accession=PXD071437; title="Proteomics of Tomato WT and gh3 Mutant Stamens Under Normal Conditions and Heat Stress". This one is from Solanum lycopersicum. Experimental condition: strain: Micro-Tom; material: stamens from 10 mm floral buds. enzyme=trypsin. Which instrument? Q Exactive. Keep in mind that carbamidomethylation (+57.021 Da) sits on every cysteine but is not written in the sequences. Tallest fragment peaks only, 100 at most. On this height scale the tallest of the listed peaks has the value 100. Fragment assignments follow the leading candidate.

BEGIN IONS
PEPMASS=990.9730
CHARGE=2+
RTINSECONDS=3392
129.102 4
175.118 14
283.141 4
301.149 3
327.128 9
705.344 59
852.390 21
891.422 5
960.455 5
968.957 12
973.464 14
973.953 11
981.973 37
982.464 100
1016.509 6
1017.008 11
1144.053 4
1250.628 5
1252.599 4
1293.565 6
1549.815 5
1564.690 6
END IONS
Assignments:
175.118	y1
852.390	y7
705.344	y12²⁺
891.422	y16²⁺
301.149	b3
973.464	b10
1293.565	y11-NH3
1564.690	y14-NH3
283.141	b3-H2O
981.973	p-H2O²⁺
982.464	p-NH3²⁺
Match: QATVGDVNTSRPGMFNMR, 90%
Modifications: none; Chemical formula: C81H133N27O27S2; Error: +0.4 ppm; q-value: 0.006; Protein match: ACB domain-containing protein (LOC101245975, A0A3Q7HT88); Species: Solanum lycopersicum; Order not shown by the fragments: Q1-A2, V4-D6, V7-S10, P12-M17